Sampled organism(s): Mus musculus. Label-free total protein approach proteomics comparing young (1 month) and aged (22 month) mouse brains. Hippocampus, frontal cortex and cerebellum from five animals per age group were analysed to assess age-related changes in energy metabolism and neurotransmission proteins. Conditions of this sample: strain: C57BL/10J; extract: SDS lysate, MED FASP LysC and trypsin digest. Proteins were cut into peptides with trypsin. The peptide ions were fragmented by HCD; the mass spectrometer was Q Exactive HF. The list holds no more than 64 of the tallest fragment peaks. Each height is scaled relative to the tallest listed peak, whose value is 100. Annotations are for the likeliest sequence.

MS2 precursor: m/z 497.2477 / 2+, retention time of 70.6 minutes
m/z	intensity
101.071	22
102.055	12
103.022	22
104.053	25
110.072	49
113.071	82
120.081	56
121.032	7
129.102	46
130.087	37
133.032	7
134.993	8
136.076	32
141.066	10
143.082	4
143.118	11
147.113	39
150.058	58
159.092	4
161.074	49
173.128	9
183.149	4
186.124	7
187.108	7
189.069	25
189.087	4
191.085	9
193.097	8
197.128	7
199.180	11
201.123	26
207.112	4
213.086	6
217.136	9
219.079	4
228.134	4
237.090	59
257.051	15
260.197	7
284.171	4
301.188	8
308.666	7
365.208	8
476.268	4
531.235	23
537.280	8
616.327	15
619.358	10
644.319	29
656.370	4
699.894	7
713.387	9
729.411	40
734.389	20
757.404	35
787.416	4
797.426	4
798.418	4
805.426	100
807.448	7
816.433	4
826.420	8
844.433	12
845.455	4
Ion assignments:
- 150.06: y1
- 237.09: y2
- 619.36: y5
- 734.39: y6
- 805.43: y7
- 189.07: b2
- 531.24: b5
- 644.32: b6
- 757.40: b7
- 844.43: b8
- 219.08: y2-H2O
- 787.42: y7-H2O
- 826.42: b8-H2O
- 161.07: a2
- 616.33: a6
- 729.41: a7
- 104.05: imm(M)
Peptide candidates:
- GMADRIISM (confidence 0.99)
PTMs: none
Elemental formula: C40H72N12O13S2
Bonds covered: 7 of 8
Cleavage: one end was not made by the enzyme
Order not fixed by the main ion series: G1-M2